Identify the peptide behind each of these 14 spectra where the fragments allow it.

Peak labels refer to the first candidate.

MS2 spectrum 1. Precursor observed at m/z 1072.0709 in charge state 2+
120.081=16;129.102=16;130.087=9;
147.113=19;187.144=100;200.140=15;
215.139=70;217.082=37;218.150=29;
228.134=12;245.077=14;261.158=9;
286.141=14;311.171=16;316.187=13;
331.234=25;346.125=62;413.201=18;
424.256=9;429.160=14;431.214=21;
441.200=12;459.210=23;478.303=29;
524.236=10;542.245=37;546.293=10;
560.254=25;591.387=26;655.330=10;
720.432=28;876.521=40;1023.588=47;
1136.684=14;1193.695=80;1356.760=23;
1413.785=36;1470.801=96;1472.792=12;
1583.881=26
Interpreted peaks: imm(F) = 120.081 | y1-H2O = 129.102 | y1-NH3 = 130.087 | y1 = 147.113 | a2 = 187.144 | y2-H2O = 200.140 | b2 = 215.139 | TD internal = 217.082 | y2 = 218.150 | LGG internal = 228.134 | DE internal = 245.077 | LF internal = 261.158 | GVE internal = 286.141 | b3 = 316.187 | y3 = 331.234 | TDE internal = 346.125 | b4-H2O = 413.201 | b4 = 431.214 | ITDE internal = 459.210 | y4 = 478.303 | b5-H2O = 542.245 | b5 = 560.254 | y5 = 591.387 | b6-H2O = 655.330 | y6 = 720.432 | y8 = 876.521 | y9 = 1023.588 | y11 = 1193.695 | y12 = 1356.760 | y13 = 1413.785 | y14 = 1470.801 | y15 = 1583.881
Suggested sequence: TITDELGGYGLFGVELFLAK
ID confidence: 0.99
Other possibilities: n/a
Protein match: Formate-dependent phosphoribosylglycinamide formyltransferase (purT, P39771); Protein positions: 245-264; Residues whose order the peaks leave open: T1-I2, G10-L11, G13-V14

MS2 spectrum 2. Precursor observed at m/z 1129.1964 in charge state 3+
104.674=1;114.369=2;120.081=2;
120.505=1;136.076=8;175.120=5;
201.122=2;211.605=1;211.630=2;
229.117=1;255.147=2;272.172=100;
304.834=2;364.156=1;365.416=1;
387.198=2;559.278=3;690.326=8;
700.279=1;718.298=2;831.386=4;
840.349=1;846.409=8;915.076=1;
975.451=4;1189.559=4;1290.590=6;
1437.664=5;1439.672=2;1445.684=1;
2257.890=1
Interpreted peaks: imm(F) = 120.081 | imm(Y) = 136.076 | y1 = 175.120 | ID-CO internal = 201.122 | ID internal = 229.117 | y2-NH3 = 255.147 | y2 = 272.172 | y3 = 387.198 | y5 = 559.278 | y6 = 690.326 | b9-H2O = 700.279 | b9 = 718.298 | b10 = 831.386 | y8 = 846.409 | y9 = 975.451 | y11 = 1189.559 | y12 = 1290.590 | y13 = 1437.664
Suggested sequence: GGSDTSAAALGAAVDAEYIDIFTDVEGVMTADPR
ID confidence: 0.90
Other possibilities: n/a
Protein match: Aspartokinase 1 (dapG, Q04795); Protein positions: 156-189; Residues whose order the peaks leave open: G1-A9, G11-I21, D24-V25, G27-V28, T30-A31

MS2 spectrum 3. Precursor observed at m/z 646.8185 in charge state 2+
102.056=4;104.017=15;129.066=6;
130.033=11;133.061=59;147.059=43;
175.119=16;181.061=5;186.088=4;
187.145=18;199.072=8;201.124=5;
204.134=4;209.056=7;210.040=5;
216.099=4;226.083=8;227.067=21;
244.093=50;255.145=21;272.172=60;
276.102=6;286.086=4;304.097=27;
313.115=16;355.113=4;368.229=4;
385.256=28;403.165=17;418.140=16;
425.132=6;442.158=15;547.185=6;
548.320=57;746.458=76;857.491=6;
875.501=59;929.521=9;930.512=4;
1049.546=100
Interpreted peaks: imm(E) = 102.056 | y1 = 175.119 | a2 = 216.099 | b2-H2O = 226.083 | b2-NH3 = 227.067 | b2 = 244.093 | y2-NH3 = 255.145 | y2 = 272.172 | C[+71.0371]E-CO internal = 276.102 | C[+71.0371]E-H2O internal = 286.086 | C[+71.0371]E internal = 304.097 | y3-NH3 = 368.229 | y3 = 385.256 | C[+71.0371]EV internal = 403.165 | b3 = 418.140 | b4 = 547.185 | y4 = 548.320 | y6 = 746.458 | y7-H2O = 857.491 | y7 = 875.501 | y8 = 1049.546
Suggested sequence: DQC[+71.0371]EVVYLPR
ID confidence: 0.90
Other possibilities: n/a
Protein match: Glycerol-3-phosphate cytidylyltransferase (tagD, P27623); Protein positions: 104-113

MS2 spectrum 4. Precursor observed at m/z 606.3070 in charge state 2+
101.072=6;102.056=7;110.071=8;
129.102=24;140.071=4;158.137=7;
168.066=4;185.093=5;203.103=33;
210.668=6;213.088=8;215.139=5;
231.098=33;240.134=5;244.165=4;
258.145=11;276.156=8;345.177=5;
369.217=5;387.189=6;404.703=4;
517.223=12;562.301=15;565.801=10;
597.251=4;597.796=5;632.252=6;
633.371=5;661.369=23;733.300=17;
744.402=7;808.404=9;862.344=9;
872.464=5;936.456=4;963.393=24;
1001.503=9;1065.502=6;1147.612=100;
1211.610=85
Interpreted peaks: imm(Q) = 101.072 | imm(E) = 102.056 | y1-H2O = 129.102 | y2-H2O = 258.145 | y2 = 276.156 | y3-NH3 = 387.189 | b6^2+ = 404.703 | b4 = 562.301 | parent-NH3^2+ = 597.796 | a5 = 633.371 | b5 = 661.369 | b6-CH4SO = 744.402 | b6 = 808.404 | b7-CH4SO = 872.464 | b7 = 936.456 | b8-CH4SO = 1001.503 | b8 = 1065.502 | parent = 1211.610
Suggested sequence: RLYEVM[Oxidation]QEK
ID confidence: 0.99
Other possibilities: n/a
Protein match: Uncharacterized ABC transporter ATP-binding protein YkpA (ykpA, O31716); Protein positions: 91-99; Residues whose order the peaks leave open: R1-E4

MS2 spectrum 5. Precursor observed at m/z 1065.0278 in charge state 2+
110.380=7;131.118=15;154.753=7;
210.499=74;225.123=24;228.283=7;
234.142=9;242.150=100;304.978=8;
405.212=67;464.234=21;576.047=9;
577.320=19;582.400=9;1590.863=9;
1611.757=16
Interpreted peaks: b2-NH3 = 225.123 | y2 = 234.142 | b2 = 242.150 | b3 = 405.212 | y4 = 464.234 | y5 = 577.320 | y14 = 1611.757
Suggested sequence: IQYILEDC[+71.0371]GADFILTESK
ID confidence: 0.90
Other possibilities: n/a
Protein match: Surfactin synthase subunit 1 (srfAA, P27206); Protein positions: 550-567

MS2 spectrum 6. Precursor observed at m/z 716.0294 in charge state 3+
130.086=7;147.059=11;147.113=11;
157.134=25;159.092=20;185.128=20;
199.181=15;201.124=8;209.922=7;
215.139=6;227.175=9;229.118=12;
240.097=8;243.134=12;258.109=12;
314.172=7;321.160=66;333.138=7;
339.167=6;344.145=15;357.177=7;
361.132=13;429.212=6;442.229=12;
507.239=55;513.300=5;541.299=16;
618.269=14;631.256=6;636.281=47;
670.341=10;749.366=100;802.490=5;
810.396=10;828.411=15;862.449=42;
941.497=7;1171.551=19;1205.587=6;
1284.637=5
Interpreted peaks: y1-NH3 = 130.086 | y1 = 147.113 | a2 = 157.134 | imm(W) = 159.092 | b2 = 185.128 | LI-CO internal = 199.181 | VE-CO internal = 201.124 | LE-CO internal = 215.139 | LI internal = 227.175 | VE internal = 229.118 | EQ-H2O internal = 240.097 | LE internal = 243.134 | EQ internal = 258.109 | b3 = 314.172 | y2 = 321.160 | WC[+71.0371]-CO internal = 333.138 | EQV-H2O internal = 339.167 | LDD internal = 344.145 | EQV internal = 357.177 | WC[+71.0371] internal = 361.132 | IEW internal = 429.212 | b4 = 442.229 | y3 = 507.239 | a5 = 513.300 | b5 = 541.299 | y4-H2O = 618.269 | y4 = 636.281 | b6 = 670.341 | y5 = 749.366 | b8-H2O = 810.396 | b8 = 828.411 | y6 = 862.449 | b9 = 941.497 | b11 = 1171.551 | y9 = 1205.587 | b12 = 1284.637
Suggested sequence: ALEQVESALDDLIIEWC[+71.0371]K
ID confidence: 0.90
Other possibilities: n/a
Protein match: Uncharacterized protein YrvC (yrvC, O32046); Protein positions: 75-92

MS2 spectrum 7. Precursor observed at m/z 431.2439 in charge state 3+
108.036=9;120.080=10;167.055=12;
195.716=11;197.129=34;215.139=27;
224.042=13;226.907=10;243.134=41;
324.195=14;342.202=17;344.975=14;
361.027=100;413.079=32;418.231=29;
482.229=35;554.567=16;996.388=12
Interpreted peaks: a2 = 215.139 | b2 = 243.134 | b3-H2O = 324.195 | b3 = 342.202 | y4-CH4SO = 418.231 | y4 = 482.229
Suggested sequence: EIVLEILTSM[Oxidation]K
ID confidence: 0.90
Other possibilities: n/a
Protein match: Delta-aminolevulinic acid dehydratase (hemB, P30950); Protein positions: 293-303; Residues whose order the peaks leave open: E1-I2, L4-L7, T8-K11

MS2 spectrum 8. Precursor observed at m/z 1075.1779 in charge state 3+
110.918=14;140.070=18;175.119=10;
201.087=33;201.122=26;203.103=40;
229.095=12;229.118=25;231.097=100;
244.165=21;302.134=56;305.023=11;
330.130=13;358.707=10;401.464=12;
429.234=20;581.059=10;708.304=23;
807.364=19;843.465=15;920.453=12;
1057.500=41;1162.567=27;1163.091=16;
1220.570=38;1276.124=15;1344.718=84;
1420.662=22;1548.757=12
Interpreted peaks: y1 = 175.119 | EA internal = 201.087 | TV internal = 201.122 | a2 = 203.103 | NN internal = 229.095 | b2 = 231.097 | b3 = 302.134 | EAE internal = 330.130 | y5 = 708.304 | y6 = 807.364 | y7 = 920.453 | y8 = 1057.500 | y9 = 1220.570 | y11 = 1420.662 | y12 = 1548.757
Suggested sequence: TEAEENNIIQAYEAVQTVYHLVC[+71.0371]ETER
ID confidence: 0.90
Other possibilities: n/a
Protein match: Nuclease SbcCD subunit C (sbcC, O06714); Protein positions: 469-495

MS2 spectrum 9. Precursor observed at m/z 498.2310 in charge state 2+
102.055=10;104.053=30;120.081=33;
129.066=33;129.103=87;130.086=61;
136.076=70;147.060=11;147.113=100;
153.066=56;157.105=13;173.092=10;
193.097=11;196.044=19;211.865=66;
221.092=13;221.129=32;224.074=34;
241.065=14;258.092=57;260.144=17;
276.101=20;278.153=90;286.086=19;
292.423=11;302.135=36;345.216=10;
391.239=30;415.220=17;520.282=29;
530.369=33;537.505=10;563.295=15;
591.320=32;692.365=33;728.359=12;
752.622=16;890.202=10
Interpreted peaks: a1 = 102.055 | imm(M) = 104.053 | y1-H2O = 129.103 | y1-NH3 = 130.086 | y1 = 147.113 | y2-H2O = 260.144 | a2 = 276.101 | y2 = 278.153 | b2-H2O = 286.086 | TAE internal = 302.135 | y3 = 391.239 | TAEL internal = 415.220 | y4 = 520.282 | y5 = 591.320 | y6 = 692.365
Suggested sequence: EC[+71.0371]TAELMK
ID confidence: 0.90
Other possibilities: n/a
Protein match: DNA repair protein RadA (radA, P37572); Protein positions: 196-203

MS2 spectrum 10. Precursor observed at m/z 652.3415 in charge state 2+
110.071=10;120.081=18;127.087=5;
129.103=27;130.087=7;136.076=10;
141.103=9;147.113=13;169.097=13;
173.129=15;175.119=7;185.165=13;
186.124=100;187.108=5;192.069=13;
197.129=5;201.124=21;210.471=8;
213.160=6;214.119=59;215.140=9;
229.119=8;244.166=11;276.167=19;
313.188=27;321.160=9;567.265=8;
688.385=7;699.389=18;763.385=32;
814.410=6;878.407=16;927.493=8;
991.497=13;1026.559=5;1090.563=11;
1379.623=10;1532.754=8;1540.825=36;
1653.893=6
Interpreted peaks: y1-H2O = 129.103 | y1-NH3 = 130.087 | y1 = 147.113 | VI-CO internal = 185.165 | a2 = 186.124 | PV internal = 197.129 | ID-CO internal = 201.124 | VI internal = 213.160 | b2 = 214.119 | ID internal = 229.119 | b3 = 313.188 | y2 = 321.160 | y4 = 567.265 | y6-CH4SO = 699.389 | y6 = 763.385 | y7-CH4SO = 814.410 | y7 = 878.407 | y8-CH4SO = 927.493 | y8 = 991.497 | y9 = 1090.563
Suggested sequence: NVVIDPVM[+15.9949]VC[+71.0371]K
ID confidence: 0.90
Other possibilities: n/a
Protein match: Pyridoxine kinase (pdxK, P39610); Protein positions: 103-113

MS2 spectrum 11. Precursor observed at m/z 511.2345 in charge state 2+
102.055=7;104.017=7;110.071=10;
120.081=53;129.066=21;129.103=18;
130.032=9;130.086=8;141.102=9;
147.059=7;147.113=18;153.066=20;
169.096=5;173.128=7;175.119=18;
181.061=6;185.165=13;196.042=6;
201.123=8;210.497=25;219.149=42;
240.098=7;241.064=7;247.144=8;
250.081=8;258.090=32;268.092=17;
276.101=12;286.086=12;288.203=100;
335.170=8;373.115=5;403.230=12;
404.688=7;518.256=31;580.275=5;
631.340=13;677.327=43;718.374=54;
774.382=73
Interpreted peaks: a1 = 102.055 | y1 = 175.119 | a2 = 276.101 | b2-H2O = 286.086 | y2 = 288.203 | b3-H2O = 373.115 | y3 = 403.230 | y4 = 518.256 | y5 = 631.340 | y6 = 718.374
Suggested sequence: EC[+71.0371]SLDDIR
ID confidence: 0.90
Other possibilities: n/a
Protein match: Galactokinase (galK, P39574); Protein positions: 77-84

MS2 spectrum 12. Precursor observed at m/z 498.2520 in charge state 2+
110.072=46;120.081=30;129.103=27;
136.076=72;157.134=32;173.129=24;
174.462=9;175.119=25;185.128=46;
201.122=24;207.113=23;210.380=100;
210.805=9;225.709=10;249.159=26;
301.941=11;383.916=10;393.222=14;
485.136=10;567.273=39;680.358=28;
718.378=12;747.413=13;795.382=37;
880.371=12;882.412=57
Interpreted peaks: imm(F) = 120.081 | a2 = 173.129 | y1 = 175.119 | b2 = 201.122 | y3 = 393.222 | y4 = 567.273 | y5 = 680.358 | y6 = 795.382 | y7 = 882.412
Suggested sequence: LSDLC[+71.0371]FAR
ID confidence: 0.90
Other possibilities: n/a
Protein match: 2-hydroxy-3-keto-5-methylthiopentenyl-1-phosphate phosphatase (mtnX, O31667); Protein positions: 180-187

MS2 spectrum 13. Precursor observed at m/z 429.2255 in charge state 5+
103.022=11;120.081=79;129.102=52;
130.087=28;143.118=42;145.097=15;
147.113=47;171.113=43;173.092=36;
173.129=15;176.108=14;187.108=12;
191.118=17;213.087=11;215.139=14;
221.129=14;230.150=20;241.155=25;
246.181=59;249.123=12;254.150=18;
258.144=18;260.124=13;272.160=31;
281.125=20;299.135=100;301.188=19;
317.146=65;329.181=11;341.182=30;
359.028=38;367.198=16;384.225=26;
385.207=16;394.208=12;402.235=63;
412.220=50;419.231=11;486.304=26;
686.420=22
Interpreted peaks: imm(F) = 120.081 | y1-H2O = 129.102 | y1-NH3 = 130.087 | a2 = 143.118 | y1 = 147.113 | b2 = 171.113 | y2 = 246.181 | b4 = 419.231
Suggested sequence: VAFTPDEEIGRGPHKFDVK
ID confidence: 0.60
Other possibilities: other [0.40]

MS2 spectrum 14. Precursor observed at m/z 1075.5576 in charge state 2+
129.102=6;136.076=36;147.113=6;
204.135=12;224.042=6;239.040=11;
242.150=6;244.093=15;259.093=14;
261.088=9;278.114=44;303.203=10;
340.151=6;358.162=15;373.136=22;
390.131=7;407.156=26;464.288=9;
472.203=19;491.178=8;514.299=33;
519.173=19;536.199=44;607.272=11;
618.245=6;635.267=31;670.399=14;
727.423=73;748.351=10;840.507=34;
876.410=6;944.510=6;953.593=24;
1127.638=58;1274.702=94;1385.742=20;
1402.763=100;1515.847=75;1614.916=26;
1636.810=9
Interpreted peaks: y1-H2O = 129.102 | imm(Y) = 136.076 | y1 = 147.113 | y2 = 204.135 | IQ internal = 242.150 | NE internal = 244.093 | EE internal = 259.093 | b2-NH3 = 261.088 | b2 = 278.114 | y3 = 303.203 | EEV-H2O internal = 340.151 | EEV internal = 358.162 | NEE internal = 373.136 | b3-NH3 = 390.131 | b3 = 407.156 | NEEV internal = 472.203 | y5 = 514.299 | b4-NH3 = 519.173 | b4 = 536.199 | a5 = 607.272 | b5-NH3 = 618.245 | b5 = 635.267 | y6 = 670.399 | y7 = 727.423 | b6 = 748.351 | y8 = 840.507 | b7 = 876.410 | y9 = 953.593 | y10 = 1127.638 | y11 = 1274.702 | y12-NH3 = 1385.742 | y12 = 1402.763 | y13 = 1515.847 | y14 = 1614.916 | b13 = 1636.810
Suggested sequence: YNEEVIQFC[+71.0371]LIGRPNVGK
ID confidence: 0.90
Other possibilities: n/a
Protein match: GTPase Der (der, P50743); Protein positions: 171-188

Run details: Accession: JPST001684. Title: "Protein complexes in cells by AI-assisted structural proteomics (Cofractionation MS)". The sample was prepared from Bacillus subtilis subsp. subtilis str. 168. The digesting enzyme was trypsin. Analysis was carried out on Q Exactive.